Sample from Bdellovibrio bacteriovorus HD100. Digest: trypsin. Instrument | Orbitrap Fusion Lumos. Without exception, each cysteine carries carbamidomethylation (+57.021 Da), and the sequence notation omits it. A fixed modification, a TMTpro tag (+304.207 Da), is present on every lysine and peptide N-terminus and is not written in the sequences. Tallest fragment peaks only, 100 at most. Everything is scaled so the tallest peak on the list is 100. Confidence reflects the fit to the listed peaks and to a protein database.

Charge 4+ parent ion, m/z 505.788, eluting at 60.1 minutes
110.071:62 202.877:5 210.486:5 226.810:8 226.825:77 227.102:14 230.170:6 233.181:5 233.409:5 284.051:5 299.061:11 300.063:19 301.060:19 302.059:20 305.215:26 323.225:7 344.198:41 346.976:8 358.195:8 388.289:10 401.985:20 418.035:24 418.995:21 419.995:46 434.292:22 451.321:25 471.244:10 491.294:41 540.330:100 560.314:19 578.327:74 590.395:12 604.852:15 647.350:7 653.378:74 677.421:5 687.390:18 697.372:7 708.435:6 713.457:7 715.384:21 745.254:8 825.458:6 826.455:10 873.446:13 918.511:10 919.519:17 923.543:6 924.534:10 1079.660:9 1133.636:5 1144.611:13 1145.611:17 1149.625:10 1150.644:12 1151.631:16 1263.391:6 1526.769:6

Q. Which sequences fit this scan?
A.
1. WSHPEPDFIRK	99%

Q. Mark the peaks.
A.
mz,ion
451.321,y_1 +K
434.292,y_4^2 +FIR
1079.660,y_6 +PD
540.330,y_6^2
604.852,y_7^2 +E
653.378,y_8^2 +P
491.294,b_1 +W
578.327,b_2 +S
715.384,b_3 +H
358.195,b_3^2
471.244,b_5^2 +PE
590.395,y_2-NH3
560.314,b_2-H2O
697.372,b_3-H2O
687.390,a_3
227.102,PE internal
110.071,H immonium
305.215,cleaved tag

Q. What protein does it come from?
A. ATP-dependent DNA helicase RecQ (AZI86_17375, A0A150WEX9), residues 349 to 359; the same sequence is also encoded elsewhere (other genes: 3).

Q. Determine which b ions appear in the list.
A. b1, b2, b3 and b5.

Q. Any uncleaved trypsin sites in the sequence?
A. 1 missed, following R10.